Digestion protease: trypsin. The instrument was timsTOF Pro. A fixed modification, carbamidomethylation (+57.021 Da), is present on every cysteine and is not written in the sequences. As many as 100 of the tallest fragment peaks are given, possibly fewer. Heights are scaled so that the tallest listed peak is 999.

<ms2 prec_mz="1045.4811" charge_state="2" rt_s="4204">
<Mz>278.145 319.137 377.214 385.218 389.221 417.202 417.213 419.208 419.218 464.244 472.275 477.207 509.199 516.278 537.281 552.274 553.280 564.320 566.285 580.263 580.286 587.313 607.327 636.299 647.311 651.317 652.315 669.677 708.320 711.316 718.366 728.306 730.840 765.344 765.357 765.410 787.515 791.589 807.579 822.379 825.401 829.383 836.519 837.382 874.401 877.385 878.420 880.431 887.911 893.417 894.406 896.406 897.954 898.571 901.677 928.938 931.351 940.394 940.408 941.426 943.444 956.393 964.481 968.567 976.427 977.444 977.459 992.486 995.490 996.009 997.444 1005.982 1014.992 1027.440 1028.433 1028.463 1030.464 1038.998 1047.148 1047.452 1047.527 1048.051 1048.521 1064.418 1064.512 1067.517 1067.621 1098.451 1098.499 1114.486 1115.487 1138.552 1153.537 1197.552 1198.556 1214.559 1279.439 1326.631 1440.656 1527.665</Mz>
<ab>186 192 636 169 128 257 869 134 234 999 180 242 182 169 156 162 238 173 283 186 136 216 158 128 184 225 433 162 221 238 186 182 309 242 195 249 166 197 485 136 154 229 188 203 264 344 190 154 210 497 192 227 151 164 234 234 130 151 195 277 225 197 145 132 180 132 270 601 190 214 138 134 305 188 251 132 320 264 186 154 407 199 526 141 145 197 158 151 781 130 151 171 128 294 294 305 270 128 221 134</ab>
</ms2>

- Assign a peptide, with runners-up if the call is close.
  GLM[+15.9949]VYANQVASDMMVSVMK (99%)

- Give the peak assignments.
  377.214 = y3; 389.221 = a4; 417.213 = b4; 477.207 = internal YANQ; 516.278 = b5-CH4SO; 580.286 = b5; 651.317 = b6; 765.357 = b7; 825.401 = y7; 837.382 = y15^2; 878.420 = y16-NH3^2; 893.417 = b8; 992.486 = b9; 1098.499 = y10; 1197.552 = y11; 1198.556 = y11 M+1; 1527.665 = b14

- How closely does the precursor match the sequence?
  The m/z calculates to 1045.4931, so the error is -11.5 ppm.